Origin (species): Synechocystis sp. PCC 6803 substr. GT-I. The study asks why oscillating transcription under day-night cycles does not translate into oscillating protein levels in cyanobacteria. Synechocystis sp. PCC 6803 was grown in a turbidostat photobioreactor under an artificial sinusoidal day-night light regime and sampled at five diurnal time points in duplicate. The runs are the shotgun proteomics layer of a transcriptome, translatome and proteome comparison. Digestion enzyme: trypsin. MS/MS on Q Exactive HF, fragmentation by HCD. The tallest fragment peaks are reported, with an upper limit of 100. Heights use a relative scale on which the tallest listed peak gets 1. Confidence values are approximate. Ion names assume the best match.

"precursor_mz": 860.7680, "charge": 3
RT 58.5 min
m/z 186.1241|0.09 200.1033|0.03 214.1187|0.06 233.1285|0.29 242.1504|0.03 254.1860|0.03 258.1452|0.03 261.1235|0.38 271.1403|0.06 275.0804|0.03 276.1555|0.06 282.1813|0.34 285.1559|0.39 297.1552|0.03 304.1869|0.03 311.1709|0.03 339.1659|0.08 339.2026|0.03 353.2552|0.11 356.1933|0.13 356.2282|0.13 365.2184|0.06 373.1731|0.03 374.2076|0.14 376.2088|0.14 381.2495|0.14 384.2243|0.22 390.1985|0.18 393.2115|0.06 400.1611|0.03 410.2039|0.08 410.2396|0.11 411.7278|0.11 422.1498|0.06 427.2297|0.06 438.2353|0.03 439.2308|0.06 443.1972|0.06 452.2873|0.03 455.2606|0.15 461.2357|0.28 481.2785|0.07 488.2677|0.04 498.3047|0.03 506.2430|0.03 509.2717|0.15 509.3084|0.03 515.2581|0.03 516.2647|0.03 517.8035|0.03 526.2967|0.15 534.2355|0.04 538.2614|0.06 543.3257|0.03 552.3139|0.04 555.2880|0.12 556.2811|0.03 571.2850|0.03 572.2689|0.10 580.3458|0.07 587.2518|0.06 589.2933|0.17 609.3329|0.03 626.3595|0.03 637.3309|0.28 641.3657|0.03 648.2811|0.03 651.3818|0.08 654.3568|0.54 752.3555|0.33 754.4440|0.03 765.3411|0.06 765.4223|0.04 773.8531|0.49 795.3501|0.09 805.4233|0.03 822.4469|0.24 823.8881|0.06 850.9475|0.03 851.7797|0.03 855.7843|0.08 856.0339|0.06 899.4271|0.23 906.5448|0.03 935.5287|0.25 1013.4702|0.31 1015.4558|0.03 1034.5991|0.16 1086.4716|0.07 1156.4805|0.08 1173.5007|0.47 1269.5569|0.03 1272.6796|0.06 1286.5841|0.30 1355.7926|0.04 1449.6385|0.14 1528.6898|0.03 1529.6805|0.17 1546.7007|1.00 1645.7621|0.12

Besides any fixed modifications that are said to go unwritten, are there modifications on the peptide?
Yes, carbamidomethylation on C15.

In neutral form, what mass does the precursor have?
Taking the proton mass 1.00728 off the m/z and then multiplying by 3 gives 2579.282 Da.

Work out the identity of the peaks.
186.1241 int(NV-CO), 200.1033 int(AQ), 214.1187 int(NV), 233.1285 int(PY-CO), 242.1504 int(VAA), 258.1452 y(2)-H2O, 261.1235 int(PY), 271.1403 int(AAQ), 275.0804 int(C[+57.0215]N), 276.1555 y(2), 282.1813 int(PAI), 285.1559 b(3), 297.1552 int(AQP), 356.1933 int(ANVA), 356.2282 a(4), 373.1731 y(3)-NH3, 374.2076 int(PYL), 381.2495 int(PAIV), 384.2243 b(4), 390.1985 y(3), 410.2396 int(QPAI), 422.1498 int(C[+57.0215]NF), 438.2353 b(5)-NH3, 455.2606 b(5), 461.2357 y(4), 498.3047 a(6), 509.2717 b(6)-NH3, 526.2967 b(6), 534.2355 int(PYLC[+57.0215]), 571.2850 y(5)-H2O, 572.2689 y(5)-NH3, 587.2518 y(9)^2, 589.2933 y(5), 626.3595 a(7), 637.3309 b(7)-NH3, 641.3657 int(PAIVPY), 648.2811 int(PYLC[+57.0215]N), 654.3568 b(7), 752.3555 y(6), 765.3411 y(12)-NH3^2, 773.8531 y(12)^2, 795.3501 int(PYLC[+57.0215]NF), 805.4233 b(9)-NH3, 822.4469 b(9), 899.4271 y(7), 935.5287 b(10), 1013.4702 y(8), 1034.5991 b(11), 1156.4805 y(9)-NH3, 1173.5007 y(9), 1269.5569 y(10)-NH3, 1286.5841 y(10), 1449.6385 y(11), 1528.6898 y(12)-H2O, 1529.6805 y(12)-NH3, 1546.7007 y(12), 1645.7621 y(13)

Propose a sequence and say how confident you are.
VANVAAQPAIVPYLC[+57.0215]NFYQANEK, probability 99%

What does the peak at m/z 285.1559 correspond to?
The peak at m/z 285.1559 is b(3): the first 3 residues (VAN), charge 1+.

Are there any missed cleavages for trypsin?
The peptide contains none.

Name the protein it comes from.
CRISPR type III-associated protein domain-containing protein (sll7087, Q6ZEB1), residues 118 to 140.

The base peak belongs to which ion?
m/z 1546.7007 is y(12): the last 12 residues (PYLCNFYQANEK), charge 1+.